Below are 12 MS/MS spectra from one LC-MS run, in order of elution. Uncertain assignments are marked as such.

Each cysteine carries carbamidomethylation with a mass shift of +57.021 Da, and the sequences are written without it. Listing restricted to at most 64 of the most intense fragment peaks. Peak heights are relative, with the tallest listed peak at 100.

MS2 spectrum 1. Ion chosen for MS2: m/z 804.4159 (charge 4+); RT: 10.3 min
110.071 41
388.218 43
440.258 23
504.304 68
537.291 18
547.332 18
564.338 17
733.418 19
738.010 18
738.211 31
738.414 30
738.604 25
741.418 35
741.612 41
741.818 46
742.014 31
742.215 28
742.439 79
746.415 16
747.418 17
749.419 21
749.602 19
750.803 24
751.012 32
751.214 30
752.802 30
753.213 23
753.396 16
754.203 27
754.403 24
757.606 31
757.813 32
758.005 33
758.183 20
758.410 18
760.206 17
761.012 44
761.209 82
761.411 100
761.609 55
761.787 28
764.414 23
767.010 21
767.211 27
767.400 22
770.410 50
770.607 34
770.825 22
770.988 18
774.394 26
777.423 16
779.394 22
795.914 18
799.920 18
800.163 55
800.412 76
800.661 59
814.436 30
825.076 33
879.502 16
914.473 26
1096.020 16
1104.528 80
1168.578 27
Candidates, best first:
* HRVVIHHKGGKAHRGTQNPSQDQGNSPSGK (0.60)
* another sequence or form (0.40)
Observed mass: 3213.634 Da
Assigned peaks:
110.071 41 immonium H
388.218 43 y4
440.258 23 b7 2+
504.304 68 b8 2+
537.291 18 unassigned
547.332 18 unassigned
564.338 17 unassigned
733.418 19 unassigned
738.010 18 unassigned
738.211 31 unassigned
738.414 30 unassigned
738.604 25 unassigned
741.418 35 unassigned
741.612 41 unassigned
741.818 46 unassigned
742.014 31 unassigned
742.215 28 unassigned
742.439 79 b6
746.415 16 unassigned
747.418 17 unassigned
749.419 21 unassigned
749.602 19 unassigned
750.803 24 unassigned
751.012 32 unassigned
751.214 30 unassigned
752.802 30 unassigned
753.213 23 unassigned
753.396 16 unassigned
754.203 27 unassigned
754.403 24 unassigned
757.606 31 unassigned
757.813 32 unassigned
758.005 33 unassigned
758.183 20 unassigned
758.410 18 unassigned
760.206 17 unassigned
761.012 44 unassigned
761.209 82 unassigned
761.411 100 unassigned
761.609 55 unassigned
761.787 28 unassigned
764.414 23 unassigned
767.010 21 unassigned
767.211 27 unassigned
767.400 22 unassigned
770.410 50 unassigned
770.607 34 unassigned
770.825 22 unassigned
770.988 18 unassigned
774.394 26 unassigned
777.423 16 unassigned
779.394 22 y23 3+
795.914 18 unassigned
799.920 18 p-H2O 4+
800.163 55 p-NH3 4+
800.412 76 p-NH3 4+ 13C
800.661 59 p-NH3 4+ 13C2
814.436 30 b22 3+
825.076 33 y24 3+
879.502 16 b7
914.473 26 unassigned
1096.020 16 y22-NH3 2+
1104.528 80 y22 2+
1168.578 27 y23 2+

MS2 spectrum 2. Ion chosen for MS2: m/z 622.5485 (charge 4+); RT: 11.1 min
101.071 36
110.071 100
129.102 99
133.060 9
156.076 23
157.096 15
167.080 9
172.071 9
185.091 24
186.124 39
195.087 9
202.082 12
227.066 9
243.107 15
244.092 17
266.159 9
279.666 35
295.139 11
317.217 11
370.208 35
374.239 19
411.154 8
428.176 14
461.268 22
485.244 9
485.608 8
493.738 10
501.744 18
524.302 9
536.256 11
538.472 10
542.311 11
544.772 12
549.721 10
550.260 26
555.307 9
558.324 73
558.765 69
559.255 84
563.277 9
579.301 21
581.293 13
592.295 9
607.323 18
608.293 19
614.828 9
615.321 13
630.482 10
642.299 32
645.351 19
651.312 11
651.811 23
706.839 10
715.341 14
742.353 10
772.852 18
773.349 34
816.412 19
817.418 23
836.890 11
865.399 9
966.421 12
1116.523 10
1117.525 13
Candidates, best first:
* KGGQAHHGTQNPSQDQGNSPSGKGL (0.90)
Molecular formula: C100H159N37O38
Calculated mass: 2486.1647 Da
Protein match: Semenogelin-2 (SEMG2, Q02383)
Species: Homo sapiens
Observed mass: 2486.165 Da
Assigned peaks:
101.071 36 immonium Q
110.071 100 immonium H
129.102 99 unassigned
133.060 9 unassigned
156.076 23 unassigned
157.096 15 unassigned
167.080 9 unassigned
172.071 9 unassigned
185.091 24 unassigned
186.124 39 b2
195.087 9 unassigned
202.082 12 unassigned
227.066 9 unassigned
243.107 15 int(GGQ)
244.092 17 unassigned
266.159 9 unassigned
279.666 35 y6 2+
295.139 11 unassigned
317.217 11 y3
370.208 35 int(PSGK)
374.239 19 y4
411.154 8 unassigned
428.176 14 int(PSQD)
461.268 22 y5
485.244 9 unassigned
485.608 8 unassigned
493.738 10 unassigned
501.744 18 b10 2+
524.302 9 unassigned
536.256 11 unassigned
538.472 10 unassigned
542.311 11 unassigned
544.772 12 unassigned
549.721 10 unassigned
550.260 26 b11-NH3 2+
555.307 9 unassigned
558.324 73 y6
558.765 69 b11 2+
559.255 84 unassigned
563.277 9 unassigned
579.301 21 b6
581.293 13 unassigned
592.295 9 unassigned
607.323 18 unassigned
608.293 19 unassigned
614.828 9 unassigned
615.321 13 unassigned
630.482 10 unassigned
642.299 32 b13-NH3 2+
645.351 19 y7
651.312 11 unassigned
651.811 23 unassigned
706.839 10 unassigned
715.341 14 unassigned
742.353 10 unassigned
772.852 18 unassigned
773.349 34 unassigned
816.412 19 y9
817.418 23 unassigned
836.890 11 unassigned
865.399 9 unassigned
966.421 12 unassigned
1116.523 10 b11
1117.525 13 b11 13C

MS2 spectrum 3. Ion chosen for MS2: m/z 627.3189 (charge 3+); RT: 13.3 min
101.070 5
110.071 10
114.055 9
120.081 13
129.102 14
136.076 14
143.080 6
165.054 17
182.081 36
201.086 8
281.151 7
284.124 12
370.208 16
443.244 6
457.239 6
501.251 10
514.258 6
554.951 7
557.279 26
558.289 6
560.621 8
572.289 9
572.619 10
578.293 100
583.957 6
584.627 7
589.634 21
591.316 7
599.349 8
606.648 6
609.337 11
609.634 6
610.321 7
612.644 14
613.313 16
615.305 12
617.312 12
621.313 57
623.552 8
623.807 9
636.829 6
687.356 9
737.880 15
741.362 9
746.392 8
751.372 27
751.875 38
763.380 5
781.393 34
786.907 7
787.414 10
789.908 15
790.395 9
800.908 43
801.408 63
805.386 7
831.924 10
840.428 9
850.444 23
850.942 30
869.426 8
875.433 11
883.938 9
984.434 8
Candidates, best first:
* (ac)-ASTSTTIRSHSSSRRGF (0.40)
* another sequence or form (0.60)
Observed mass: 1878.935 Da
Assigned peaks:
101.070 5 unassigned
110.071 10 immonium H
114.055 9 b1
120.081 13 immonium F
129.102 14 unassigned
136.076 14 unassigned
143.080 6 unassigned
165.054 17 unassigned
182.081 36 unassigned
201.086 8 b2
281.151 7 unassigned
284.124 12 b3-H2O
370.208 16 unassigned
443.244 6 unassigned
457.239 6 unassigned
501.251 10 unassigned
514.258 6 unassigned
554.951 7 unassigned
557.279 26 unassigned
558.289 6 unassigned
560.621 8 y15 3+
572.289 9 unassigned
572.619 10 unassigned
578.293 100 unassigned
583.957 6 unassigned
584.627 7 unassigned
589.634 21 y16 3+
591.316 7 unassigned
599.349 8 unassigned
606.648 6 unassigned
609.337 11 unassigned
609.634 6 unassigned
610.321 7 unassigned
612.644 14 unassigned
613.313 16 unassigned
615.305 12 unassigned
617.312 12 unassigned
621.313 57 p-H2O 3+
623.552 8 unassigned
623.807 9 unassigned
636.829 6 y11-NH3 2+
687.356 9 y12-NH3 2+
737.880 15 y13-NH3 2+
741.362 9 unassigned
746.392 8 y13 2+
751.372 27 b14 2+
751.875 38 b14 2+ 13C
763.380 5 unassigned
781.393 34 y14-NH3 2+
786.907 7 unassigned
787.414 10 unassigned
789.908 15 y14 2+
790.395 9 unassigned
800.908 43 unassigned
801.408 63 unassigned
805.386 7 unassigned
831.924 10 y15-NH3 2+
840.428 9 y15 2+
850.444 23 unassigned
850.942 30 unassigned
869.426 8 unassigned
875.433 11 y16-NH3 2+
883.938 9 y16 2+
984.434 8 unassigned

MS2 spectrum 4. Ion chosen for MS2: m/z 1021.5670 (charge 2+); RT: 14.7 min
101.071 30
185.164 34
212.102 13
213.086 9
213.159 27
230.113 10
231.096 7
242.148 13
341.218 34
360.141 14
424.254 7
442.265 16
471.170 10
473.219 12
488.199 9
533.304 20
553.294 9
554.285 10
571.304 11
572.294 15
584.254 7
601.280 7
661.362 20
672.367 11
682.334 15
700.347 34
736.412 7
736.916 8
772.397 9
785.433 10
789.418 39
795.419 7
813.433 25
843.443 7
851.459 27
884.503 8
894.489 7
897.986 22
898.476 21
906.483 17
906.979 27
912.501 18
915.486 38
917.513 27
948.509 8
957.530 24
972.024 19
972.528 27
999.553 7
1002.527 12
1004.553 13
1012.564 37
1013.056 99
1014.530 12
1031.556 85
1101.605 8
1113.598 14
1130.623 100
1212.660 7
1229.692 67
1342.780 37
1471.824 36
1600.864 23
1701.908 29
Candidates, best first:
* VLQTEELVVNKQQRETK (0.99)
Molecular formula: C87H152N26O30
Calculated mass: 2041.1168 Da
Protein match: Semenogelin-2 (SEMG2, Q02383)
Species: Homo sapiens
Observed mass: 2041.119 Da
Assigned peaks:
101.071 30 immonium Q
185.164 34 a2
212.102 13 int(QT-H2O)
213.086 9 int(TE-H2O)
213.159 27 b2
230.113 10 int(QT)
231.096 7 int(TE)
242.148 13 int(LQ)
341.218 34 b3
360.141 14 int(TEE)
424.254 7 b4-H2O
442.265 16 b4
471.170 10 unassigned
473.219 12 int(TEEL)
488.199 9 int(QTEE)
533.304 20 y4
553.294 9 b5-H2O
554.285 10 b5-NH3
571.304 11 b5
572.294 15 unassigned
584.254 7 unassigned
601.280 7 unassigned
661.362 20 y5
672.367 11 unassigned
682.334 15 b6-H2O
700.347 34 b6
736.412 7 y12 2+
736.916 8 y12 2+ 13C
772.397 9 y6-NH3
785.433 10 a7
789.418 39 y6
795.419 7 b7-H2O
813.433 25 b7
843.443 7 unassigned
851.459 27 y14 2+
884.503 8 a8
894.489 7 b8-H2O
897.986 22 b15 2+
898.476 21 unassigned
906.483 17 y15-H2O 2+
906.979 27 y15-NH3 2+
912.501 18 b8
915.486 38 y15 2+
917.513 27 y7
948.509 8 b16 2+
957.530 24 unassigned
972.024 19 y16 2+
972.528 27 y16 2+ 13C
999.553 7 unassigned
1002.527 12 unassigned
1004.553 13 unassigned
1012.564 37 p-H2O 2+
1013.056 99 p-NH3 2+
1014.530 12 y8-NH3
1031.556 85 y8
1101.605 8 unassigned
1113.598 14 y9-NH3
1130.623 100 y9
1212.660 7 y10-NH3
1229.692 67 y10
1342.780 37 y11
1471.824 36 y12
1600.864 23 y13
1701.908 29 y14

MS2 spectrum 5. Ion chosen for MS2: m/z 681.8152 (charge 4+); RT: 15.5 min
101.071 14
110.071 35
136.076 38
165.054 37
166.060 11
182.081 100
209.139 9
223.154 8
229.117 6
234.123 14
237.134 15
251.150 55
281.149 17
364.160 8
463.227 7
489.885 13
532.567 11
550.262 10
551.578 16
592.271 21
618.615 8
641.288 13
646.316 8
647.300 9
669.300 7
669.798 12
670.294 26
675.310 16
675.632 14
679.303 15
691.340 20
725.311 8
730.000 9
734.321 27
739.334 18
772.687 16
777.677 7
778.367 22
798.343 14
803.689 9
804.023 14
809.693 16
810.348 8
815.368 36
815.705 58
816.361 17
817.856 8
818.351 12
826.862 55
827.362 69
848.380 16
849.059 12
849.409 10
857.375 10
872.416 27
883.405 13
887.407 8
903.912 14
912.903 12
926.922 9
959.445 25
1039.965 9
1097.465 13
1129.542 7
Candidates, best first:
* LHGQEQGHHGQEEQGLSPEHVEVY (0.99)
Molecular formula: C116H170N36O41
Calculated mass: 2723.2324 Da
Protein match: Protamine-2 (PRM2, P04554)
Species: Homo sapiens
Observed mass: 2723.232 Da
Assigned peaks:
101.071 14 immonium Q
110.071 35 immonium H
136.076 38 immonium Y
165.054 37 unassigned
166.060 11 unassigned
182.081 100 y1
209.139 9 int(HV-CO)
223.154 8 a2
229.117 6 int(VE)
234.123 14 unassigned
237.134 15 int(HV)
251.150 55 b2
281.149 17 y2
364.160 8 int(PEH)
463.227 7 int(PEHV)
489.885 13 b13 3+
532.567 11 b14 3+
550.262 10 unassigned
551.578 16 b15 3+
592.271 21 int(PEHVE)
618.615 8 unassigned
641.288 13 unassigned
646.316 8 y5
647.300 9 unassigned
669.300 7 unassigned
669.798 12 b12 2+
670.294 26 unassigned
675.310 16 b6-H2O
675.632 14 unassigned
679.303 15 unassigned
691.340 20 int(PEHVEV)
725.311 8 b13-H2O 2+
730.000 9 unassigned
734.321 27 b13 2+
739.334 18 b20 3+
772.687 16 unassigned
777.677 7 unassigned
778.367 22 unassigned
798.343 14 b14 2+
803.689 9 unassigned
804.023 14 unassigned
809.693 16 unassigned
810.348 8 unassigned
815.368 36 b22 3+
815.705 58 b22 3+ 13C
816.361 17 unassigned
817.856 8 b15-H2O 2+
818.351 12 b15-NH3 2+
826.862 55 b15 2+
827.362 69 b15 2+ 13C
848.380 16 b23 3+
849.059 12 unassigned
849.409 10 unassigned
857.375 10 unassigned
872.416 27 y7
883.405 13 b16 2+
887.407 8 b8
903.912 14 unassigned
912.903 12 unassigned
926.922 9 b17 2+
959.445 25 y8
1039.965 9 b19 2+
1097.465 13 unassigned
1129.542 7 y10

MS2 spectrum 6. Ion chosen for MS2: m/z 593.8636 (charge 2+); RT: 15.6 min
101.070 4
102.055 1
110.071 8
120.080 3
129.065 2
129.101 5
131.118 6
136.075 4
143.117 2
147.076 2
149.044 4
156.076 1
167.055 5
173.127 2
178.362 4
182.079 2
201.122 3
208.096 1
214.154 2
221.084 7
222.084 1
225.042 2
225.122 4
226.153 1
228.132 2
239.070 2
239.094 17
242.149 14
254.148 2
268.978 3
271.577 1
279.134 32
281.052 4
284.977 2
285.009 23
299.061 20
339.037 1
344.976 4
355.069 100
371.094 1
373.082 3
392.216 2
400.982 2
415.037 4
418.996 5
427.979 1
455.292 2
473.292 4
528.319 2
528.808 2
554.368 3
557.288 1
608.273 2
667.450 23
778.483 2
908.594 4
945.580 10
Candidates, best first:
* IQPKTKVIPY (0.55)
* another sequence or form (0.45)
Observed mass: 1185.713 Da
Assigned peaks:
101.070 4 immonium Q
102.055 1 unassigned
110.071 8 unassigned
120.080 3 unassigned
129.065 2 unassigned
129.101 5 unassigned
131.118 6 unassigned
136.075 4 immonium Y
143.117 2 unassigned
147.076 2 unassigned
149.044 4 unassigned
156.076 1 unassigned
167.055 5 unassigned
173.127 2 unassigned
178.362 4 unassigned
182.079 2 y1
201.122 3 unassigned
208.096 1 unassigned
214.154 2 a2
221.084 7 unassigned
222.084 1 unassigned
225.042 2 unassigned
225.122 4 b2-NH3
226.153 1 unassigned
228.132 2 unassigned
239.070 2 unassigned
239.094 17 unassigned
242.149 14 b2
254.148 2 unassigned
268.978 3 unassigned
271.577 1 unassigned
279.134 32 y2
281.052 4 unassigned
284.977 2 unassigned
285.009 23 unassigned
299.061 20 unassigned
339.037 1 unassigned
344.976 4 unassigned
355.069 100 unassigned
371.094 1 unassigned
373.082 3 unassigned
392.216 2 y3
400.982 2 unassigned
415.037 4 unassigned
418.996 5 unassigned
427.979 1 unassigned
455.292 2 unassigned
473.292 4 y8 2+
528.319 2 y9-H2O 2+
528.808 2 y9-NH3 2+
554.368 3 int(PKTKV)
557.288 1 unassigned
608.273 2 unassigned
667.450 23 int(PKTKVI)
778.483 2 b7-NH3
908.594 4 b8
945.580 10 y8

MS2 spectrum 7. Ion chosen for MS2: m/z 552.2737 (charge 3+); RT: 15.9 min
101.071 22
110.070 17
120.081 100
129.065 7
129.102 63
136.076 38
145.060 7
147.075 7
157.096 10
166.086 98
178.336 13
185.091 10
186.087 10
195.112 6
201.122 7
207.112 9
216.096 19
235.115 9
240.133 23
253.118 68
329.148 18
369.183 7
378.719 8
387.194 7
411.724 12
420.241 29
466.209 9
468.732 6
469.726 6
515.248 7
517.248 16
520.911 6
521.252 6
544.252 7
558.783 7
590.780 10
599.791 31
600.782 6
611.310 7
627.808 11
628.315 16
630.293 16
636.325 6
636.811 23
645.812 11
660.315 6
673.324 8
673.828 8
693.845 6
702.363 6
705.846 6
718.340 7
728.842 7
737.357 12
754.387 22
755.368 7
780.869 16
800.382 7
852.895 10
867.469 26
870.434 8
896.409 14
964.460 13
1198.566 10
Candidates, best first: unassigned
Observed mass: 1653.799 Da

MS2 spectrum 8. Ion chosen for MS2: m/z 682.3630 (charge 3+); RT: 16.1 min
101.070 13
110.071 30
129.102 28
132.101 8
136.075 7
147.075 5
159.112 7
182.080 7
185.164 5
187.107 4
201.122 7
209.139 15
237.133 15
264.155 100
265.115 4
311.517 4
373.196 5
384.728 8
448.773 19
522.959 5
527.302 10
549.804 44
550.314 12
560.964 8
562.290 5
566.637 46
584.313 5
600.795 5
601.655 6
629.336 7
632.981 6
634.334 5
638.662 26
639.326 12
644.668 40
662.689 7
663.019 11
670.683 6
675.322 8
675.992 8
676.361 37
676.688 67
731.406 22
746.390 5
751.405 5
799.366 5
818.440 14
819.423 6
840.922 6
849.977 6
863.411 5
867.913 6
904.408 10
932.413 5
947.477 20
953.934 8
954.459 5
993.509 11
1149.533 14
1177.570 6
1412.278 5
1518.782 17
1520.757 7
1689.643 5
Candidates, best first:
* RRVDQLKSDQSRLDSEL (0.90)
Molecular formula: C83H145N29O31
Calculated mass: 2044.0661 Da
Protein match: Keratin, type II cytoskeletal 1 (KRT1, P04264)
Species: Homo sapiens
Observed mass: 2044.067 Da
Assigned peaks:
101.070 13 immonium Q
110.071 30 unassigned
129.102 28 unassigned
132.101 8 y1
136.075 7 unassigned
147.075 5 unassigned
159.112 7 unassigned
182.080 7 unassigned
185.164 5 unassigned
187.107 4 unassigned
201.122 7 unassigned
209.139 15 unassigned
237.133 15 unassigned
264.155 100 b4 2+
265.115 4 unassigned
311.517 4 unassigned
373.196 5 unassigned
384.728 8 b6 2+
448.773 19 b7 2+
522.959 5 unassigned
527.302 10 b4
549.804 44 b9 2+
550.314 12 unassigned
560.964 8 unassigned
562.290 5 unassigned
566.637 46 unassigned
584.313 5 unassigned
600.795 5 unassigned
601.655 6 unassigned
629.336 7 unassigned
632.981 6 unassigned
634.334 5 unassigned
638.662 26 unassigned
639.326 12 y11 2+
644.668 40 unassigned
662.689 7 unassigned
663.019 11 unassigned
670.683 6 unassigned
675.322 8 unassigned
675.992 8 unassigned
676.361 37 p-H2O 3+
676.688 67 p-NH3 3+
731.406 22 unassigned
746.390 5 unassigned
751.405 5 unassigned
799.366 5 unassigned
818.440 14 unassigned
819.423 6 y7
840.922 6 unassigned
849.977 6 unassigned
863.411 5 unassigned
867.913 6 unassigned
904.408 10 unassigned
932.413 5 unassigned
947.477 20 y8
953.934 8 unassigned
954.459 5 unassigned
993.509 11 unassigned
1149.533 14 y10
1177.570 6 unassigned
1412.278 5 unassigned
1518.782 17 y13
1520.757 7 unassigned
1689.643 5 unassigned

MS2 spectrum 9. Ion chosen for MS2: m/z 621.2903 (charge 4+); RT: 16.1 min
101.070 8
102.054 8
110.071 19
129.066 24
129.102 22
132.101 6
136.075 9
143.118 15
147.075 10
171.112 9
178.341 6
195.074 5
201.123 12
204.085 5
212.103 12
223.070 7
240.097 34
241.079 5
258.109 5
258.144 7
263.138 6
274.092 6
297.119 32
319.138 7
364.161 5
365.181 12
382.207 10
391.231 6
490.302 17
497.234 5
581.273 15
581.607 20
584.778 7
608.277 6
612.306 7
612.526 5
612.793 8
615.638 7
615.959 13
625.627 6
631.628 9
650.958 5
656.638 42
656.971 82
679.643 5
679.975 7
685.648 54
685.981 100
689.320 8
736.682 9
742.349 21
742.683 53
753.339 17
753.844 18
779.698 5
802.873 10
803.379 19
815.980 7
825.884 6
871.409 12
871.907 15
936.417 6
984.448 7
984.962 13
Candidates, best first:
* EQGLSPEHVEVYERTHGQSHY (0.90)
Molecular formula: C107H156N32O37
Calculated mass: 2481.1309 Da
Protein match: Protamine-2 (PRM2, P04554)
Species: Homo sapiens
Observed mass: 2481.132 Da
Assigned peaks:
101.070 8 immonium Q
102.054 8 a1
110.071 19 immonium H
129.066 24 unassigned
129.102 22 unassigned
132.101 6 unassigned
136.075 9 immonium Y
143.118 15 unassigned
147.075 10 unassigned
171.112 9 unassigned
178.341 6 unassigned
195.074 5 unassigned
201.123 12 unassigned
204.085 5 unassigned
212.103 12 unassigned
223.070 7 unassigned
240.097 34 b2-H2O
241.079 5 b2-NH3
258.109 5 b2
258.144 7 int(GLS)
263.138 6 unassigned
274.092 6 unassigned
297.119 32 b3-H2O
319.138 7 y2
364.161 5 int(PEH)
365.181 12 unassigned
382.207 10 unassigned
391.231 6 unassigned
490.302 17 unassigned
497.234 5 b5-H2O
581.273 15 y14 3+
581.607 20 y14 3+ 13C
584.778 7 unassigned
608.277 6 unassigned
612.306 7 b6
612.526 5 unassigned
612.793 8 unassigned
615.638 7 unassigned
615.959 13 unassigned
625.627 6 unassigned
631.628 9 unassigned
650.958 5 unassigned
656.638 42 y16 3+
656.971 82 y16 3+ 13C
679.643 5 unassigned
679.975 7 unassigned
685.648 54 y17 3+
685.981 100 y17 3+ 13C
689.320 8 unassigned
736.682 9 unassigned
742.349 21 y19 3+
742.683 53 y19 3+ 13C
753.339 17 y12 2+
753.844 18 y12 2+ 13C
779.698 5 unassigned
802.873 10 y13 2+
803.379 19 y13 2+ 13C
815.980 7 unassigned
825.884 6 unassigned
871.409 12 y14 2+
871.907 15 y14 2+ 13C
936.417 6 unassigned
984.448 7 y16 2+
984.962 13 unassigned

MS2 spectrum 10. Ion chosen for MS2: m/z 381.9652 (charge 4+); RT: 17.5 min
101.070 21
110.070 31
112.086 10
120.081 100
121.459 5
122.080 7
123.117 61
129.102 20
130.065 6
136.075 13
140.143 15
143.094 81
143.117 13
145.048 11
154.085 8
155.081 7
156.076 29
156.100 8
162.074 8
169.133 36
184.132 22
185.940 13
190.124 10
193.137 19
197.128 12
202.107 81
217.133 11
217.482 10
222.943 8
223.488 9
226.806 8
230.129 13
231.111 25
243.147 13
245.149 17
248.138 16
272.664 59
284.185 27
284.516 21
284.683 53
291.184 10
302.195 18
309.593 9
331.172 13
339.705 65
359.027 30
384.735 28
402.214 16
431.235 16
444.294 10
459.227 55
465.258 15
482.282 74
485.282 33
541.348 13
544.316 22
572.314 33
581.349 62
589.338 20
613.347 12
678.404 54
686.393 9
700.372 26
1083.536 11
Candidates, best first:
* SSRAGLQFPVGRIH (0.90)
Molecular formula: C67H109N23O18
Calculated mass: 1523.8321 Da
Observed mass: 1523.832 Da
Assigned peaks:
101.070 21 immonium Q
110.070 31 immonium H
112.086 10 immonium R-NH3
120.081 100 immonium F
121.459 5 unassigned
122.080 7 unassigned
123.117 61 unassigned
129.102 20 unassigned
130.065 6 unassigned
136.075 13 unassigned
140.143 15 unassigned
143.094 81 unassigned
143.117 13 unassigned
145.048 11 unassigned
154.085 8 unassigned
155.081 7 unassigned
156.076 29 y1
156.100 8 unassigned
162.074 8 unassigned
169.133 36 unassigned
184.132 22 unassigned
185.940 13 unassigned
190.124 10 unassigned
193.137 19 unassigned
197.128 12 unassigned
202.107 81 unassigned
217.133 11 unassigned
217.482 10 unassigned
222.943 8 unassigned
223.488 9 unassigned
226.806 8 y6 3+
230.129 13 unassigned
231.111 25 unassigned
243.147 13 unassigned
245.149 17 unassigned
248.138 16 unassigned
272.664 59 unassigned
284.185 27 unassigned
284.516 21 unassigned
284.683 53 unassigned
291.184 10 unassigned
302.195 18 unassigned
309.593 9 unassigned
331.172 13 b3
339.705 65 y6 2+
359.027 30 unassigned
384.735 28 unassigned
402.214 16 b4
431.235 16 a5
444.294 10 unassigned
459.227 55 b5
465.258 15 y4-NH3
482.282 74 y4
485.282 33 unassigned
541.348 13 unassigned
544.316 22 a6
572.314 33 b6
581.349 62 y5
589.338 20 unassigned
613.347 12 unassigned
678.404 54 y6
686.393 9 unassigned
700.372 26 b7
1083.536 11 unassigned

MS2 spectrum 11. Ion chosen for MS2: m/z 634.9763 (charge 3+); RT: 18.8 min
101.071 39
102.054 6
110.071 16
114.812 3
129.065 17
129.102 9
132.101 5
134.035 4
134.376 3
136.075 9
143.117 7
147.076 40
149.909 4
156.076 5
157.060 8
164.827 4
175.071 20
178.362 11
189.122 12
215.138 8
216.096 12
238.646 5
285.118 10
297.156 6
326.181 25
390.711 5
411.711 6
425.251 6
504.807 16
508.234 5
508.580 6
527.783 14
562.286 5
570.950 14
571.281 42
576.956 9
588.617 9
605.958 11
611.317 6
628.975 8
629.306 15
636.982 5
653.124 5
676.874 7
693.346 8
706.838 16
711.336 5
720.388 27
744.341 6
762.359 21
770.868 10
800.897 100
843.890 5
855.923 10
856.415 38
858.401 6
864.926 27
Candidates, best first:
* SSQCSN(deam)TEKRLWVHGL (0.75)
* SSQ(deam)CSNTEKRLWVHGL (0.15)
Protein match: Semenogelin-2 (SEMG2, Q02383)
Species: Homo sapiens
Observed mass: 1901.907 Da
Assigned peaks (best match):
101.071 39 immonium Q
102.054 6 immonium E
110.071 16 immonium H
114.812 3 unassigned
129.065 17 unassigned
129.102 9 unassigned
132.101 5 y1
134.035 4 unassigned
134.376 3 unassigned
136.075 9 unassigned
143.117 7 unassigned
147.076 40 a2
149.909 4 unassigned
156.076 5 unassigned
157.060 8 b2-H2O
164.827 4 unassigned
175.071 20 b2
178.362 11 unassigned
189.122 12 y2
215.138 8 unassigned
216.096 12 int(SQ)
238.646 5 unassigned
285.118 10 b3-H2O
297.156 6 unassigned
326.181 25 y3
390.711 5 unassigned
411.711 6 unassigned
425.251 6 y4
504.807 16 y8 2+
508.234 5 unassigned
508.580 6 unassigned
527.783 14 unassigned
562.286 5 unassigned
570.950 14 unassigned
571.281 42 unassigned
576.956 9 y14 3+
588.617 9 unassigned
605.958 11 unassigned
611.317 6 unassigned
628.975 8 p-H2O 3+
629.306 15 p-NH3 3+
636.982 5 unassigned
653.124 5 unassigned
676.874 7 unassigned
693.346 8 unassigned
706.838 16 unassigned
711.336 5 unassigned
720.388 27 unassigned
744.341 6 unassigned
762.359 21 unassigned
770.868 10 unassigned
800.897 100 y13 2+
843.890 5 unassigned
855.923 10 y14-H2O 2+
856.415 38 y14-NH3 2+
858.401 6 unassigned
864.926 27 y14 2+

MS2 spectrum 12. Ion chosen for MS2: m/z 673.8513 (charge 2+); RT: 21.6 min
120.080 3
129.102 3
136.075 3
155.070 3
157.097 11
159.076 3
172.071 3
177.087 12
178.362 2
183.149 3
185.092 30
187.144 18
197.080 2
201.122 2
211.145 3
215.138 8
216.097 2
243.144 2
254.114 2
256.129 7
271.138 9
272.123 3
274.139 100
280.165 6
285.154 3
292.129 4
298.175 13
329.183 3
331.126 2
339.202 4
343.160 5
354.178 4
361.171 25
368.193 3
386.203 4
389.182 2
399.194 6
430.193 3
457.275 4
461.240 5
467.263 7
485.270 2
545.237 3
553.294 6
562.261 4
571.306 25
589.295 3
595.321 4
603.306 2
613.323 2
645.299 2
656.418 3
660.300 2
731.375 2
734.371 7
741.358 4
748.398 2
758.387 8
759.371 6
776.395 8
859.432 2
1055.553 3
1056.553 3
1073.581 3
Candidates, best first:
* TINGVQYPLSPSA (0.99)
Molecular formula: C60H95N15O20
Calculated mass: 1345.6878 Da
Protein match: Pepsin A (PGA, P00791)
Species: Sus scrofa
Observed mass: 1345.688 Da
Assigned peaks:
120.080 3 unassigned
129.102 3 int(GV-CO)
136.075 3 immonium Y
155.070 3 unassigned
157.097 11 int(GV)
159.076 3 y2-H2O
172.071 3 int(NG)
177.087 12 y2
178.362 2 unassigned
183.149 3 int(PL-CO)
185.092 30 int(SP)
187.144 18 a2
197.080 2 unassigned
201.122 2 int(LS)
211.145 3 int(PL)
215.138 8 b2
216.097 2 unassigned
243.144 2 unassigned
254.114 2 int(SPS-H2O)
256.129 7 y3-H2O
271.138 9 int(NGV)
272.123 3 int(SPS)
274.139 100 y3
280.165 6 int(PLS-H2O)
285.154 3 int(ING)
292.129 4 int(QY)
298.175 13 int(PLS)
329.183 3 b3
331.126 2 unassigned
339.202 4 unassigned
343.160 5 y4-H2O
354.178 4 unassigned
361.171 25 y4
368.193 3 b4-H2O
386.203 4 b4
389.182 2 int(QYP)
399.194 6 unassigned
430.193 3 unassigned
457.275 4 a5
461.240 5 int(YPLS)
467.263 7 b5-H2O
485.270 2 b5
545.237 3 unassigned
553.294 6 y6-H2O
562.261 4 unassigned
571.306 25 y6
589.295 3 unassigned
595.321 4 b6-H2O
603.306 2 unassigned
613.323 2 b6
645.299 2 unassigned
656.418 3 unassigned
660.300 2 unassigned
731.375 2 unassigned
734.371 7 y7
741.358 4 unassigned
748.398 2 a7
758.387 8 b7-H2O
759.371 6 b7-NH3
776.395 8 b7
859.432 2 unassigned
1055.553 3 b10-H2O
1056.553 3 b10-H2O 13C
1073.581 3 unassigned

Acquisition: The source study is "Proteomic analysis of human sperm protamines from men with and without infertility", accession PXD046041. Sample from Homo sapiens. The protein sample was treated with chymotrypsin for digestion. Acquisition instrument: Orbitrap Fusion Lumos.